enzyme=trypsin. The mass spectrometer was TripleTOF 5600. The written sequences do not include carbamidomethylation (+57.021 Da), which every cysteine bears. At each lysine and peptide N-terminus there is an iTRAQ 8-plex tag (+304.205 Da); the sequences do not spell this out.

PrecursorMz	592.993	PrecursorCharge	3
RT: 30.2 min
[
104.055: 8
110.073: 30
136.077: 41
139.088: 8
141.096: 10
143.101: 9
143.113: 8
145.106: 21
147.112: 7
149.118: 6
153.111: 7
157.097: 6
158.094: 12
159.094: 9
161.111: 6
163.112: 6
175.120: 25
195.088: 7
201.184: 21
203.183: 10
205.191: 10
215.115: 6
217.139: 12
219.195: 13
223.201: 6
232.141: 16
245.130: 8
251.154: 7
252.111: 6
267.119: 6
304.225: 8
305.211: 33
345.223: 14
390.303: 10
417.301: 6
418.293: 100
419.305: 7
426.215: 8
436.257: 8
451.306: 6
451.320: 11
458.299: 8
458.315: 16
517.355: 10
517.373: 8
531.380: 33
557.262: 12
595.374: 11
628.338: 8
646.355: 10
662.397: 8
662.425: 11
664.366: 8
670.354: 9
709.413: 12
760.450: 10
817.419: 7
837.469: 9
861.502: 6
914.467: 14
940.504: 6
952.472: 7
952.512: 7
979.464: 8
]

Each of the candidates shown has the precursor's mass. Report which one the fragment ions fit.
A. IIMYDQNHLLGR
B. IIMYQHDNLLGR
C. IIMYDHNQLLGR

A

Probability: 99%
Peak annotations: 418.293 b1 | 136.077 immonium Y | 531.380 b2 | 110.073 immonium H | 175.120 y1 | 458.315 y4 | 232.141 y2 | 345.223 y3 | 709.413 y6 | 217.139 int. IM-CO | 158.094 y1-NH3 | 662.425 b3 | 595.374 y5 | 390.303 a1 | 837.469 y7 | 104.055 immonium M | 245.130 int. IM | 952.512 y8 | 940.504 b5 | 215.115 y2-NH3 | 252.111 int. NH